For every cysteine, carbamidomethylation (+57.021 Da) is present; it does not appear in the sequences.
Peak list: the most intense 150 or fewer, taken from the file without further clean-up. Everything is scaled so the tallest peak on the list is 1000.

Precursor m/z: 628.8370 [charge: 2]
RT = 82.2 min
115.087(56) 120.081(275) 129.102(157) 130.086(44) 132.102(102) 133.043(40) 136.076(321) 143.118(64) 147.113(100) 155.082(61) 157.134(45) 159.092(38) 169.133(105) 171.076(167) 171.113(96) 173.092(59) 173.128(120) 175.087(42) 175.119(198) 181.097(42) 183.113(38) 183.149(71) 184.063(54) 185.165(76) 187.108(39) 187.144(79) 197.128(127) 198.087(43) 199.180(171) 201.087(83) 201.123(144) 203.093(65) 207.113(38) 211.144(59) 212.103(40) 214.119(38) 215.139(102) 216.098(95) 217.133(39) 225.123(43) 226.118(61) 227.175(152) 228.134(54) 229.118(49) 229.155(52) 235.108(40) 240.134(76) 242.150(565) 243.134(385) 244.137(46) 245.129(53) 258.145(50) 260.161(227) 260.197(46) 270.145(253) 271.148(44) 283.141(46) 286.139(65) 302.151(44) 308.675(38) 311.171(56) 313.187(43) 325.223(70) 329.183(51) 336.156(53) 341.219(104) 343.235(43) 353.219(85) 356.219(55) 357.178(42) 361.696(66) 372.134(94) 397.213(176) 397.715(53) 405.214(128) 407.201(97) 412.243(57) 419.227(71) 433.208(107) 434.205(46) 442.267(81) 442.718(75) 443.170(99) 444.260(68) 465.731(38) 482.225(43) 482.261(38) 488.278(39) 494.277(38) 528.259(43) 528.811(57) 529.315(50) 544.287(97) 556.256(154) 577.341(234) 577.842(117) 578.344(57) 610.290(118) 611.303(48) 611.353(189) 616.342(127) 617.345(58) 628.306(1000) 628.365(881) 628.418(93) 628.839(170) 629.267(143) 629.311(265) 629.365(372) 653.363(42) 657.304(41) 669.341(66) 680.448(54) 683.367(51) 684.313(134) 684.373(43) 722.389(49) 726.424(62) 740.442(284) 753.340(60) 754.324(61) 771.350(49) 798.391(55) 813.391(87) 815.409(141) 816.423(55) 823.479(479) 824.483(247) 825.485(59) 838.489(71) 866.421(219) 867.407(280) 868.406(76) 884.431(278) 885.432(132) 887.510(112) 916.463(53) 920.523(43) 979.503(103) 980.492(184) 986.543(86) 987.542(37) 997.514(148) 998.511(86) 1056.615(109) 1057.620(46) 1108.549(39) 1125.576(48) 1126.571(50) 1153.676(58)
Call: ILNTPNCALQI (99%)
Formula: C54H93N15O17S
Calculated mass: 1255.6595 Da
Bonds covered: 8 of 10
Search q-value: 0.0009
Precursor neutral mass: 1255.659 Da
Stretches of unproven order: P5-N6
Matched peaks: y1 at 132.102, C(cam) immonium at 133.043, a2 at 199.180, b2 at 227.175, y2-H2O at 242.150, y2-NH3 at 243.134, y2-NH3 iso1 at 244.137, y2 at 260.161, internal-LNT-H2O at 311.171, internal-ALQ at 313.187, internal-LNT at 329.183, b3 at 341.219, y3-NH3 at 356.219, internal-PNC at 372.134, b4 at 442.267, internal-PNCA at 443.170, internal-PNCAL at 556.256, parent^2+ at 628.839, b6 at 653.363, internal-PNCALQ at 684.313, b7 at 813.391, y7 at 815.409, b8-H2O at 866.421, b8-NH3 at 867.407, b8-NH3 iso1 at 868.406, b8 at 884.431, b8 iso1 at 885.432, y8 at 916.463, b9-H2O at 979.503, b9-NH3 at 980.492, b9 at 997.514, b9 iso1 at 998.511, b10-NH3 at 1108.549, b10 at 1125.576, b10 iso1 at 1126.571

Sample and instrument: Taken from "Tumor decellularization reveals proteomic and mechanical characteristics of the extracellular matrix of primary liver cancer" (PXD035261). The sample was obtained from Homo sapiens. Enzymatic digestion was performed using trypsin. Fragmentation was carried out by HCD, with Orbitrap Fusion Lumos as the instrument.